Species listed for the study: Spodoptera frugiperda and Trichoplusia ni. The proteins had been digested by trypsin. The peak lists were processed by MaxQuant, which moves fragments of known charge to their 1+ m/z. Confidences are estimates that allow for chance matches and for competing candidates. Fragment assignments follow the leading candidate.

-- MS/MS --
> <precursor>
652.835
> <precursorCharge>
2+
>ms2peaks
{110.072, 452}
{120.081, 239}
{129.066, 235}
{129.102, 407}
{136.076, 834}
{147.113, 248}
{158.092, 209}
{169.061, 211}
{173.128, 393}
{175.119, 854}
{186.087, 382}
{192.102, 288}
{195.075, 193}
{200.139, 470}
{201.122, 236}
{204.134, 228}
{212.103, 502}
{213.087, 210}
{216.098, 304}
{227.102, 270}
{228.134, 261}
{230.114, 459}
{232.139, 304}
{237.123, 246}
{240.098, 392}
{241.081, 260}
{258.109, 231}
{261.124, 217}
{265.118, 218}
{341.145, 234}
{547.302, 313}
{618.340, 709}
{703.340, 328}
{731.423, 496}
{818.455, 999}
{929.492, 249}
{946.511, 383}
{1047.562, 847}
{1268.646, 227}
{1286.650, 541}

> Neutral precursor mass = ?
Subtract 1.00728 from the m/z and multiply the result by 2: 1303.655 Da.

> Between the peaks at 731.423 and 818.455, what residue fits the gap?
A difference of 87.032 is observed; it matches serine (S), residue mass 87.032.

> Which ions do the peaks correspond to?
y1 +R at 175.119; y4 +C[+57.0215]VL at 547.302; y5 +A at 618.340; y6 +L at 731.423; y7 +S at 818.455; y8 +Q at 946.511; y9 +T at 1047.562; b2 +QE at 258.109; y1-NH3 at 158.092; y8-NH3 at 929.492; b2-H2O at 240.098; b2-NH3 at 241.081; b3-H2O at 341.145; a2 at 230.114; int. SL-CO at 173.128; int. SL at 201.122; int. QS at 216.098

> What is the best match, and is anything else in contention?
QETQSLAC[+57.0215]VLR
Reliability: 0.99

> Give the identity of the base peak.
m/z 818.455: y7, the last 7 residues (SLACVLR), charge 1+.

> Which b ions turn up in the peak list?
b2.

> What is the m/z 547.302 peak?
m/z 547.302 is assigned as y4, that is, the last 4 residues (CVLR), charge 1+.

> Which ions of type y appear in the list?
y1, y4, y5, y6, y7, y8 and y9.